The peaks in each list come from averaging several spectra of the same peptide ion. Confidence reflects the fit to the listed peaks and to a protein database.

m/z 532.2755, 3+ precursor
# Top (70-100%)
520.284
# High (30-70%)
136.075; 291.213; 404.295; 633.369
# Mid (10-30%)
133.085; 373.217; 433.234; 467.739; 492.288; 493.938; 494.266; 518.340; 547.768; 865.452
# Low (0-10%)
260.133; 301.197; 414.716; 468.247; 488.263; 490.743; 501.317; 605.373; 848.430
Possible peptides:
1. (+144.10)-DIFIYS(+79.97)NNLK(+144.10), probability 95%
Modifications: an iTRAQ 4-plex tag on the N-terminus, phosphorylation on S6 and an iTRAQ 4-plex tag on K10
Annotated peaks: immonium Y 136.075, b1 260.133, y1 291.213, b2 373.217, y2 404.295, a3 492.288, y3 518.340, b3 520.284, a4 605.373, b4 633.369, b6-H3PO4 865.452

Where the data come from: Biological source: Plasmodium falciparum. Fragmentation was done with HCD.